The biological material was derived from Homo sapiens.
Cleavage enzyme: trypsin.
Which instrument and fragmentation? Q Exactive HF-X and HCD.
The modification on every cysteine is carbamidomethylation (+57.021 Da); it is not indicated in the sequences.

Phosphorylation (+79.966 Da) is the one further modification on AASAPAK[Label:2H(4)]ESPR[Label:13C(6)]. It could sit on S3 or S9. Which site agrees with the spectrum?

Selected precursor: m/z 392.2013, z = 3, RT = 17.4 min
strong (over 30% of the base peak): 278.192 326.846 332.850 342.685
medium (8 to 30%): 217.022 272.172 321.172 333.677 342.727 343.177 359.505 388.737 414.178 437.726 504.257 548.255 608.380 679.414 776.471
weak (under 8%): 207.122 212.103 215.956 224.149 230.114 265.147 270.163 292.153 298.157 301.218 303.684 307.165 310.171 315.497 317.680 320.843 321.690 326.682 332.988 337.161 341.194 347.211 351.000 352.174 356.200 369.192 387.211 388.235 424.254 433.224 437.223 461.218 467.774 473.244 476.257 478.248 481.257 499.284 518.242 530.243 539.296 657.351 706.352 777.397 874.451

The site of modification is S9; the peptide is AASAPAK[Label:2H(4)]ES[Phospho]PR[Label:13C(6)]. The signal assigned to y7²⁺ at 437.726, y5 at 706.352 and y7 at 874.451 is compatible with S9 and not with S3.

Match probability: 99%
Interpreted peaks:
m/z 212.103: b3-H2O
m/z 230.114: b3
m/z 278.192: y2
m/z 301.218: int(PAK[Label:2H(4)])
m/z 347.211: y3-H3PO4
m/z 388.737: y7-H3PO4²⁺
m/z 424.254: y8-H3PO4²⁺
m/z 437.726: y7²⁺
m/z 467.774: y9-H3PO4²⁺
m/z 473.244: y8²⁺
m/z 476.257: y4-H3PO4
m/z 608.380: y5-H3PO4
m/z 679.414: y6-H3PO4
m/z 706.352: y5
m/z 776.471: y7-H3PO4
m/z 777.397: y6
m/z 874.451: y7